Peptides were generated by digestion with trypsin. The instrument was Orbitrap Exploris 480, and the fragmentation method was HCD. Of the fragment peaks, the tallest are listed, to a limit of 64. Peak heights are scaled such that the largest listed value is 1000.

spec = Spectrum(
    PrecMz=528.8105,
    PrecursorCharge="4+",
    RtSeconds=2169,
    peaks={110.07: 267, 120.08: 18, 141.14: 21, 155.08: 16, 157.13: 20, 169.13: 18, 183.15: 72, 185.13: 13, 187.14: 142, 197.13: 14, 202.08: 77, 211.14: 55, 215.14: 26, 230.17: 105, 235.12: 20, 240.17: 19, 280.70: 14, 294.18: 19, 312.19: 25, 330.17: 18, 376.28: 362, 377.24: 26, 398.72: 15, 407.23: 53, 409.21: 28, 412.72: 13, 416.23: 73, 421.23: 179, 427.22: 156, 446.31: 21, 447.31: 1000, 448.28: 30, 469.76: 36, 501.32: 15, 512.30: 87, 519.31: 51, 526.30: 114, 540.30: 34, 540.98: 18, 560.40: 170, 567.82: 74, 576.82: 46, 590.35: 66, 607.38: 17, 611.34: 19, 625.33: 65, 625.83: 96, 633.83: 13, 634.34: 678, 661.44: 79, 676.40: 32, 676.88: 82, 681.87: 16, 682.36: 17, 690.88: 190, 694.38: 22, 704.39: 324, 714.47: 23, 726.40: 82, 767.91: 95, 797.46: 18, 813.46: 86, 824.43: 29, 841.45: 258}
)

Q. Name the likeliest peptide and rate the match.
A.
1. [+229.1629]-FAAANHPLTDLATIAK[+229.1629]: 99%

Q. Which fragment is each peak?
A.
mz,ion
447.31,y2
634.34,b10^2
376.28,y1
704.39,b5
110.07,imm(H)
841.45,b6
690.88,b11^2
421.23,b6^2
560.40,y3
427.22,internal PLTD
187.14,internal LT-CO
526.30,b8^2
230.17,intact tag
625.83,b10-NH3^2
767.91,b13-H2O^2
813.46,a6
726.40,b12^2
661.44,y4
567.82,b9-H2O^2
183.15,internal PL-CO
590.35,b4
625.33,b10-H2O^2
211.14,internal PL
519.31,b3
576.82,b9^2
469.76,b7^2
540.30,internal PLTDL
676.40,a5
448.28,b2
824.43,b6-NH3
215.14,internal LT
377.24,b1
312.19,internal PLT
714.47,y5-H2O
157.13,internal LA-CO
235.12,internal HP
294.18,internal PLT-H2O
611.34,internal PLTDLA
120.08,imm(F)
330.17,internal LTD
797.46,y13^2
682.36,b11-NH3^2
681.87,b11-H2O^2
280.70,y3^2
197.13,internal LT-H2O
412.72,b6-NH3^2
185.13,internal LA

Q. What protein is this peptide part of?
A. DUF5689 domain-containing protein (EU348_17615, A0A411DR90, Chryseobacterium indologenes), residues 39 to 54.